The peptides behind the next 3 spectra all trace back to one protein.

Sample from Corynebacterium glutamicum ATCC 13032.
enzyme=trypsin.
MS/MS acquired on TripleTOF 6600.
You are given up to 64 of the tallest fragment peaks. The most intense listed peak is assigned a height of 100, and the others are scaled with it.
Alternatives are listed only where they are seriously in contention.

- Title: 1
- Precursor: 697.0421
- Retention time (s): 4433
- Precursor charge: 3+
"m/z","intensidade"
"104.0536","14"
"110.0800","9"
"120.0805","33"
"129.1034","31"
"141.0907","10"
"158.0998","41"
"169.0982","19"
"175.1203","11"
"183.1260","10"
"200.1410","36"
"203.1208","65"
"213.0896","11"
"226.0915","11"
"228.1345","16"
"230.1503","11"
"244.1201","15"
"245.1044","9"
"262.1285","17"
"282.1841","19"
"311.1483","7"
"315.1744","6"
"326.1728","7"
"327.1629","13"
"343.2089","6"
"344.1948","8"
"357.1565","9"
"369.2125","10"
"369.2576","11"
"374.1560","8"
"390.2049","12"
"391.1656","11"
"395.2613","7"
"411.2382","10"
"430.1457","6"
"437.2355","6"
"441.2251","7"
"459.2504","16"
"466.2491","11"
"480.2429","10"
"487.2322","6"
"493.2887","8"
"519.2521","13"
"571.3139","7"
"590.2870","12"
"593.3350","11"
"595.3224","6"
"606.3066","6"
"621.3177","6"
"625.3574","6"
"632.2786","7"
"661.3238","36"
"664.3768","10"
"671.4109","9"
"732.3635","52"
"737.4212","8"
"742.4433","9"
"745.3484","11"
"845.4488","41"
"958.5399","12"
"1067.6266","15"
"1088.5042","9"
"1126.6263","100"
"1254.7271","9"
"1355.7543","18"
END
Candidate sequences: {"MVFNEITKPAILAAAENTR": "near certain"}
Marked peaks: y11 = 1126.63 | a2 = 203.12 | y7 = 732.36 | y8 = 845.45 | y6 = 661.32 | imm F = 120.08 | internal PA = 169.10 | y13 = 1355.75 | imm M = 104.05 | y4 = 519.25 | y3 = 390.20 | y5 = 590.29 | y9 = 958.54 | y1 = 175.12 | internal TK = 230.15 | y12 = 1254.73 | y16 3+ = 571.31

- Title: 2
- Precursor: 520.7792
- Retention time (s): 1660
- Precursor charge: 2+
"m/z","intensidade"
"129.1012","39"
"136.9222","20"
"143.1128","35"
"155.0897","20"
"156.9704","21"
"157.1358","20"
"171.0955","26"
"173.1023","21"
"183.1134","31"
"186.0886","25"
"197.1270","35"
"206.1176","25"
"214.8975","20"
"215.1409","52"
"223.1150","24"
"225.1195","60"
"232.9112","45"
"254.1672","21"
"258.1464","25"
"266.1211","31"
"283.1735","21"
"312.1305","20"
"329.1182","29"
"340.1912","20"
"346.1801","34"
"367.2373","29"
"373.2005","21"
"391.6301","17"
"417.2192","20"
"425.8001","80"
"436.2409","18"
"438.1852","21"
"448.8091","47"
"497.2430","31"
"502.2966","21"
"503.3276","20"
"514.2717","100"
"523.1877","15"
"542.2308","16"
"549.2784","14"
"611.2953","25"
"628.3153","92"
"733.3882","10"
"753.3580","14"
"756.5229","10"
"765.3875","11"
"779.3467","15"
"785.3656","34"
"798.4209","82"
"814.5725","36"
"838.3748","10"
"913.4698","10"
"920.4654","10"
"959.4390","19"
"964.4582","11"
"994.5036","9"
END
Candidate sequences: {"ELGINPANGR": "near certain"}
Marked peaks: y5 = 514.27 | y6 = 628.32 | y8 = 798.42 | b2-H2O = 225.12 | a2 = 215.14 | y3 = 346.18 | y5-NH3 = 497.24 | y4 = 417.22

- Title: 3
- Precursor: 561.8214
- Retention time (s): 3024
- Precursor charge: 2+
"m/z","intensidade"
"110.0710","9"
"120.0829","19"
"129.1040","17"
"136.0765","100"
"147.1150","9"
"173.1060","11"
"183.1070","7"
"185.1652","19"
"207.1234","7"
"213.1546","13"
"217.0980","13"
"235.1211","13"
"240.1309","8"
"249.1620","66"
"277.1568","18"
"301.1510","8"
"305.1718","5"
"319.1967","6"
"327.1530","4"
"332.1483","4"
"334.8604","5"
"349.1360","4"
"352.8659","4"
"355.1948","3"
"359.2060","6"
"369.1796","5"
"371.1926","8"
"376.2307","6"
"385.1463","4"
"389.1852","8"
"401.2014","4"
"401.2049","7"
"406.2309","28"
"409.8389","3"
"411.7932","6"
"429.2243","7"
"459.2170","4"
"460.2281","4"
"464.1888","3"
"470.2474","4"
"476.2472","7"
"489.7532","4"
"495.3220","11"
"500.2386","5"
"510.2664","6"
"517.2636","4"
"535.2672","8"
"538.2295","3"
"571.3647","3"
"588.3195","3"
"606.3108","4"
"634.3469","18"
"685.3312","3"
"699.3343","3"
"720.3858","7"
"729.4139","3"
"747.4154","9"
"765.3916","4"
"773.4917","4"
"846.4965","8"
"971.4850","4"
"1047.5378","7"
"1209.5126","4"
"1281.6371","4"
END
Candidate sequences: {"YLVIVESATK": "near certain"}
Marked peaks: imm Y = 136.08 | a2 = 249.16 | y4 = 406.23 | b2 = 277.16 | y6 = 634.35 | y1-H2O = 129.10 | y1 = 147.12 | y7 = 747.42 | y5 = 535.27 | y8 = 846.50 | y3 = 319.20 | y5-H2O = 517.26 | y7-H2O = 729.41

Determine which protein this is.
DNA topoisomerase 1 (topA, Q8NTJ8).

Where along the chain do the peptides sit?
YLVIVESATK (14-23), MVFNEITKPAILAAAENTR (131-149), ELGINPANGR (708-717).

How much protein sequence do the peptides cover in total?
39 of 996 residues, which is 4%.